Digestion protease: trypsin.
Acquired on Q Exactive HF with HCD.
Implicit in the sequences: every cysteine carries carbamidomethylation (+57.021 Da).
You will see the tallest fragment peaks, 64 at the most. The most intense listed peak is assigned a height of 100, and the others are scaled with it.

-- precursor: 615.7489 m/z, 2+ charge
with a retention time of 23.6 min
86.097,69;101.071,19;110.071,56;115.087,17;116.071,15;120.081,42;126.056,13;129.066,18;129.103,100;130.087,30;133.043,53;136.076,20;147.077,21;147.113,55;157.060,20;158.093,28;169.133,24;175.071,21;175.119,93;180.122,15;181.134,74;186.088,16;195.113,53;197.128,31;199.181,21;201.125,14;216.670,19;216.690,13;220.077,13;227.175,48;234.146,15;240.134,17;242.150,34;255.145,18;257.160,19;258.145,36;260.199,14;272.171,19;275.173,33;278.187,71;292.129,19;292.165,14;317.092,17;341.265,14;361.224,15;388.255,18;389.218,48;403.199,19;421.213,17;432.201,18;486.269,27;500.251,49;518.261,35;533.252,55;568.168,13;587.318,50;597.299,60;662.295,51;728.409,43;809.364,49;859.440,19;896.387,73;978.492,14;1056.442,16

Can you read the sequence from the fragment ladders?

Converting the precursor at m/z 615.7489 (2+) to neutral mass gives 1229.483 Da.

The y ions, taken from the C-terminus, build up from water plus a proton (19.018):
y1 175.119: +156.101 = R
y2 272.171: +97.052 = P
y3 432.201: +160.030 = C(+57.02)
y4 533.252: +101.051 = T
y5 662.295: +129.043 = E
y6 809.364: +147.069 = F
y7 896.387: +87.023 = S
Difference between MH+ and the last y ion: 334.10 = a stretch of undetermined residues

Together the steps give [334.10]SFETCPR, with each open stretch written as its mass.

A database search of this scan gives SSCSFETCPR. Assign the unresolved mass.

SSC[+57.0215] weighs 334.095, for the gap of 334.10.
Its calculated mass is 1229.481 Da, and the precursor gives 1229.483.

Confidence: very high, 99%
Ion assignments: 175.119 = y1, 896.387 = y7, 533.252 = y4, 133.043 = Imm-C(cam), 662.295 = y5, 809.364 = y6, 120.081 = Imm-F, 158.093 = y1-NH3, 147.077 = a2, 175.071 = b2, 157.060 = b2-H2O, 272.171 = y2, 255.145 = y2-NH3, 432.201 = y3, 317.092 = b3-H2O, 1056.442 = y8